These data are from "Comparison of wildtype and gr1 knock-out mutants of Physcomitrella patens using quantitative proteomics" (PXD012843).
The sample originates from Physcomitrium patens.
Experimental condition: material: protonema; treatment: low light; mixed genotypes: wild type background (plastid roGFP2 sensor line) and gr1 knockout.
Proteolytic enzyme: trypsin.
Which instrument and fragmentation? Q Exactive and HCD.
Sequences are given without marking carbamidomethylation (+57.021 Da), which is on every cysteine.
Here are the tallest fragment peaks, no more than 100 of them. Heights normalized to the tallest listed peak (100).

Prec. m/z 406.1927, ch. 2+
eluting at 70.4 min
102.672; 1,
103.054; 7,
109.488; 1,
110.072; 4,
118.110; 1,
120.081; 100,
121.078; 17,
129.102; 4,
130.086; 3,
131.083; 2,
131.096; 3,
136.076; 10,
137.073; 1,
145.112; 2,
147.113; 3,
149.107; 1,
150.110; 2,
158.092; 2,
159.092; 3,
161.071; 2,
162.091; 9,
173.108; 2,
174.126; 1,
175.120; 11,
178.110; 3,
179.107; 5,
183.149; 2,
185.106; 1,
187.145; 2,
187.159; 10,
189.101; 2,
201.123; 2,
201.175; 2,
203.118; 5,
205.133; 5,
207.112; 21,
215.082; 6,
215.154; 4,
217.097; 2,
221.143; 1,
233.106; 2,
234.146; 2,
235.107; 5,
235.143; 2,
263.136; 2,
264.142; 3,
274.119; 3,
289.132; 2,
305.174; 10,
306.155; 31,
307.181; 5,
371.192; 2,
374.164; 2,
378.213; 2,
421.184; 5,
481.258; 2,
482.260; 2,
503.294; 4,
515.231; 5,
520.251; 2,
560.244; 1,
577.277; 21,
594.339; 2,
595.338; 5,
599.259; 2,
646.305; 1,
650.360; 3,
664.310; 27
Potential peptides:
#1 FSGVDMR (99%)
Explained intensity: 56%
Bond coverage: 6 of 6
Organism: Physcomitrium patens
Order taken from the database: none
Peak assignments: 120.081 = F immonium | 158.092 = y1-NH3+ | 175.120 = y1+ | 207.112 = a2+ | 217.097 = b2-H2O+ | 235.107 = b2+ | 274.119 = b3-H2O+ | 289.132 = y2-NH3+ | 306.155 = y2+ | 421.184 = y3+ | 520.251 = y4+ | 560.244 = y5-NH3+ | 577.277 = y5+ | 646.305 = y6-H2O+ | 664.310 = y6+